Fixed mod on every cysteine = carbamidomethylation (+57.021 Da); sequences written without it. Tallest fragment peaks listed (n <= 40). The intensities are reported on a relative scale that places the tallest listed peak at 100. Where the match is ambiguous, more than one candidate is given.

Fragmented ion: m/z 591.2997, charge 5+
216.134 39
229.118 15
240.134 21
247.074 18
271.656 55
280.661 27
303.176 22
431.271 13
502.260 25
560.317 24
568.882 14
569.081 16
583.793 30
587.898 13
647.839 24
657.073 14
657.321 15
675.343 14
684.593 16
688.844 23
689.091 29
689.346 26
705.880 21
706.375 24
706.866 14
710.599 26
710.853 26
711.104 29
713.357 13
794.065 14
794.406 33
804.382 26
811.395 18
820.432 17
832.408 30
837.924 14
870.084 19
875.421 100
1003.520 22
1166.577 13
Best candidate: LSKEDIERMVQEAEKYKAEDEKQR
Assignment confidence: confident
Modifications: none
Chemical formula: C124H206N36O45S
Calculated mass: 2951.4658 Da
Mass error: -1.3 ppm
Backbone bonds with an ion: 12 of 23
Protein match: Heat shock cognate 71 kDa protein (HSPA8, P11142)
Protein positions: 510-533
Protein's organism: Homo sapiens
Observed mass: 2951.462 Da
Peak labels: 303.176 y2 +QR; 431.271 y3 +K; 560.317 y4 +E; 280.661 y4++; 675.343 y5 +D; 804.382 y6 +E; 875.421 y7 +A; 1003.520 y8 +K; 502.260 y8++; 1166.577 y9 +Y; 583.793 y9++; 647.839 y10++ +K; 713.357 y17+++; 794.065 y19+++ +IE; 832.408 y20+++ +D; 271.656 y4-H2O++; 657.321 y5-H2O; 587.898 p-NH3^5; 216.134 SK internal; 229.118 DI internal; 794.406 y19+++ M+1

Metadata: Sample from Homo sapiens. Sample conditions: clinical group: rheumatoid arthritis; material: CD4+ T cells; method: LC-MS/MS Q Exactive. Enzyme used for proteolysis: trypsin. Fragmentation was carried out by HCD.